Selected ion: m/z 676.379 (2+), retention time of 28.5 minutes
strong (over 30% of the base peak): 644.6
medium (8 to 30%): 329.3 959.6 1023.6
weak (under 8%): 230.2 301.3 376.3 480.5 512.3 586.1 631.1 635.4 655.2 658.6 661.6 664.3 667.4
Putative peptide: (tmt)-VPC(cam)ATAM(ox)K(tmt), strong
Mods: a TMT 6/10/11-plex tag on the N-terminus, carbamidomethylation on C3, oxidation on M7 and a TMT 6/10/11-plex tag on K8; Calculated monoisotopic mass: 1350.7405 Da; Cleavages seen: 2 of 7; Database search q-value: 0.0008; Protein: RNA polymerase II-associated protein 1 (RPAP1, Q9BWH6); Species: Homo sapiens
Ions assigned:
mz,ion
1023.6,y7+
959.6,b7-NH3+
329.3,b1+
301.3,a1+
512.3,y7++
667.4,precursor-H2O++
376.3,y1+

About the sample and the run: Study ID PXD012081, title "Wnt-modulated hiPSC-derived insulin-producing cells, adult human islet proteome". Source species: Homo sapiens. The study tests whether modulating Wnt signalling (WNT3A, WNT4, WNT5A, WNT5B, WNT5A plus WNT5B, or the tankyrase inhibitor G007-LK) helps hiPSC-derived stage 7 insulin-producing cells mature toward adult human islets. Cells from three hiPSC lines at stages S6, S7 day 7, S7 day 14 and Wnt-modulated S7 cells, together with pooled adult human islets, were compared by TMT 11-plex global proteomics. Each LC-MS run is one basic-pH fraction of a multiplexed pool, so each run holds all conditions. The sample: run type: fraction series; material: hiPSC-derived pancreatic endocrine cells and adult pancreatic islets (mixed in TMT pool); extract: basic pH reversed-phase peptide fraction. Enzymatic digestion was performed using trypsin. Run on Orbitrap Fusion, fragmented with CID. MS2 resolution: low (0.5 m/z tolerance).